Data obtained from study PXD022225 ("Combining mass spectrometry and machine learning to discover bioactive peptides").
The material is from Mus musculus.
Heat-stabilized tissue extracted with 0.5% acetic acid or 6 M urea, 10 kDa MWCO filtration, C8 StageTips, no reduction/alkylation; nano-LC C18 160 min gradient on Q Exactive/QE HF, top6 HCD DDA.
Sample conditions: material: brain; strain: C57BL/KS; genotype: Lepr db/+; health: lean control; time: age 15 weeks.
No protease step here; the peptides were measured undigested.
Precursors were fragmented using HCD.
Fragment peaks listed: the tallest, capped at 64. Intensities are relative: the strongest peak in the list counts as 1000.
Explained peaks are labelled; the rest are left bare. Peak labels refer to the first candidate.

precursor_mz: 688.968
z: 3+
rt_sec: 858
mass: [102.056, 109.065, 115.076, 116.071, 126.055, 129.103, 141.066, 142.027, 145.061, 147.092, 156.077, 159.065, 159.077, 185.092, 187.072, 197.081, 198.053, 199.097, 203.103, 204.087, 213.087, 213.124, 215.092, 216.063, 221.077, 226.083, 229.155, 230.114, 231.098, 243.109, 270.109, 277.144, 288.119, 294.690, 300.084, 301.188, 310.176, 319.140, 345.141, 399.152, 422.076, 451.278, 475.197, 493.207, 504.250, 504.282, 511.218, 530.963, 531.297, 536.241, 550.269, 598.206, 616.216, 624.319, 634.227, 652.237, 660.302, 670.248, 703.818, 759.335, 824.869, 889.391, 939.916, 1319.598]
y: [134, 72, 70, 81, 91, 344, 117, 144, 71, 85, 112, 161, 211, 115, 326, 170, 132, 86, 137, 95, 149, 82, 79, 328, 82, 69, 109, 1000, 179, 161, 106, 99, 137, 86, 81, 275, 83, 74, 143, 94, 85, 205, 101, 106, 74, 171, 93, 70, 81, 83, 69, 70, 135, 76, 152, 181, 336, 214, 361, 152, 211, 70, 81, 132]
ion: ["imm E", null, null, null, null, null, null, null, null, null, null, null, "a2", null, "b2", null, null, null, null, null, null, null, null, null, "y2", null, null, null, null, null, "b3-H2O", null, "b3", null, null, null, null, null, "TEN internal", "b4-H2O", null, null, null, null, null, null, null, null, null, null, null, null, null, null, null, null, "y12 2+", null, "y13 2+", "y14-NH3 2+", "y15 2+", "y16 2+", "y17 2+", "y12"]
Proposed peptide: GETENQSPASEEEKEAKSD, fairly confident, 90%
PTMs: none | Elemental formula: C81H129N23O40 | Calculated mass: 2063.8767 Da | Share of listed intensity explained: 27% | Source protein: Non-histone chromosomal protein HMG-14 (Hmgn1, P18608) | Precursor neutral mass: 2063.882 Da